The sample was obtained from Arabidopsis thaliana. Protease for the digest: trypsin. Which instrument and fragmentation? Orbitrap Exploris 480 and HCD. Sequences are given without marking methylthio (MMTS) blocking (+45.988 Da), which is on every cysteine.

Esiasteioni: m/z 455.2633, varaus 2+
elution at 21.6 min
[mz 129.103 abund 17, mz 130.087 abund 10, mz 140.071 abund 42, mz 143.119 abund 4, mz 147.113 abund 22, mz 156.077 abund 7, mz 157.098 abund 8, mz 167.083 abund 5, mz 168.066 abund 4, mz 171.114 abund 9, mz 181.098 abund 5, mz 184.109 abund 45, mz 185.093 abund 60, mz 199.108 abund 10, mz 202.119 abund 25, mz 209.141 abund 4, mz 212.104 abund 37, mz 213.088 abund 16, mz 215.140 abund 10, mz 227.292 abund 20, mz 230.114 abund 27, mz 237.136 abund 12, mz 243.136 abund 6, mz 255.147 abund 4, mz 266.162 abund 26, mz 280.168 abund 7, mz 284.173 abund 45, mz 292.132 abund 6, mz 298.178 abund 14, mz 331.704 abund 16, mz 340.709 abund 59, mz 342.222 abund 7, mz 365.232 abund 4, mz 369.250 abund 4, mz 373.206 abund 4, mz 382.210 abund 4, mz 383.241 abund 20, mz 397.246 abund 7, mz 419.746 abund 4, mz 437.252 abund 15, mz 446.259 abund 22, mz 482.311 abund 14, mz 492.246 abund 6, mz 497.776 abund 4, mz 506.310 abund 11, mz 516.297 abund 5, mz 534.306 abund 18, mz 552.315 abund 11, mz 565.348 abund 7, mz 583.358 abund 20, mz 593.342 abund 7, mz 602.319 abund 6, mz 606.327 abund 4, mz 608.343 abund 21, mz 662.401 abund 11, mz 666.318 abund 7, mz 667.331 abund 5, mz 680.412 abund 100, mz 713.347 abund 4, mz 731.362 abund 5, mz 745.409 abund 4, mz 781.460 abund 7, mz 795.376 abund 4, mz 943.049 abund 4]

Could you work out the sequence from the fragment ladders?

In neutral form, the 2+ precursor at m/z 455.2633 has a mass of 908.512 Da.

y series, read from the C-terminus, beginning at water plus a proton (19.018):
y1 147.113: +128.095 = K
y2 284.173: +137.060 = H
y3 383.241: +99.068 = V
y4 482.311: +99.070 = V
y5 583.358: +101.047 = T
y6 680.412: +97.054 = P
y7 781.460: +101.048 = T
From the last y ion up to MH+: 128.06 = Q

The peptide that matches is QTPTVVHK, with a calculated mass of 908.508 Da.

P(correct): 99%
Labelled peaks:
129.103  y1-H2O
130.087  y1-NH3
147.113  y1
171.114  internal TP-CO
181.098  internal TP-H2O
199.108  internal TP
202.119  a2
209.141  internal VH-CO
212.104  b2-H2O
213.088  b2-NH3
230.114  b2
237.136  internal VH
266.162  y2-H2O
280.168  internal PTV-H2O
284.173  y2
298.178  internal PTV
331.704  y6-H2O²⁺
340.709  y6²⁺
365.232  y3-H2O
373.206  b7-H2O²⁺
382.210  b7²⁺
383.241  y3
397.246  internal PTVV
437.252  internal TVVH
446.259  precursor-H2O²⁺
482.311  y4
534.306  internal PTVVH
565.348  y5-H2O
583.358  y5
608.343  b6-H2O
662.401  y6-H2O
680.412  y6
745.409  b7-H2O
781.460  y7